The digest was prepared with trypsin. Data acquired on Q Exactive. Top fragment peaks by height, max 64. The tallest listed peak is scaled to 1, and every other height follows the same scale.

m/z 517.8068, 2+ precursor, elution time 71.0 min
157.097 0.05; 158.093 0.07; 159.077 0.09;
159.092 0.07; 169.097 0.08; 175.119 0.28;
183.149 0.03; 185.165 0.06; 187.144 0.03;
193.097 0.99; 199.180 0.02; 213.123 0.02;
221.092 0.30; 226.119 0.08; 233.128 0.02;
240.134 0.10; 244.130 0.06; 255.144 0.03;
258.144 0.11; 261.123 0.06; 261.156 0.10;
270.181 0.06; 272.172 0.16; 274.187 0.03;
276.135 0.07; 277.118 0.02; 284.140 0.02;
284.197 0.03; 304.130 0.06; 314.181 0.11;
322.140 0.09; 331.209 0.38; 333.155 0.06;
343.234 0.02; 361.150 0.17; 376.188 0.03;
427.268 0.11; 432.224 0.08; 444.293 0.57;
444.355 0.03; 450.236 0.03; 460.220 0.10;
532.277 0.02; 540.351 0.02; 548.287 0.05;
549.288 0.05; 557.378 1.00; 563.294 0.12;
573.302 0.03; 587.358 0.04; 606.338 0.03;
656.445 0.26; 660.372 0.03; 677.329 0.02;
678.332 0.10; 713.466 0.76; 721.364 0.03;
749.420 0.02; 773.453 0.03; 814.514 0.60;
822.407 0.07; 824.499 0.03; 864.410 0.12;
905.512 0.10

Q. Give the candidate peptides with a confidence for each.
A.
* GYTGVILGVR (99%)

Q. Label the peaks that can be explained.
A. 157.097 = internal GV; 158.093 = y1-NH3; 159.077 = internal TG; 175.119 = y1; 193.097 = a2; 221.092 = b2; 240.134 = internal TGV-H2O; 258.144 = internal TGV; 270.181 = internal GVI; 274.187 = y2; 284.197 = internal ILG; 304.130 = b3-H2O; 314.181 = y3-NH3; 322.140 = b3; 331.209 = y3; 361.150 = b4-H2O; 427.268 = y4-NH3; 444.293 = y4; 460.220 = b5-H2O; 540.351 = y5-NH3; 557.378 = y5; 573.302 = b6-H2O; 656.445 = y6; 713.466 = y7; 814.514 = y8

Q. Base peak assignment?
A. You are looking at y5 at m/z 557.378, which corresponds to the last 5 residues (ILGVR), charge 1+.

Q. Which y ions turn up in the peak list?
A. y1, y2, y3, y4, y5, y6, y7 and y8.

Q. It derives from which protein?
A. Sulfate adenylyltransferase subunit 2 (cysD, A0A0K2G762, Nitrospira moscoviensis), residues 120 to 129.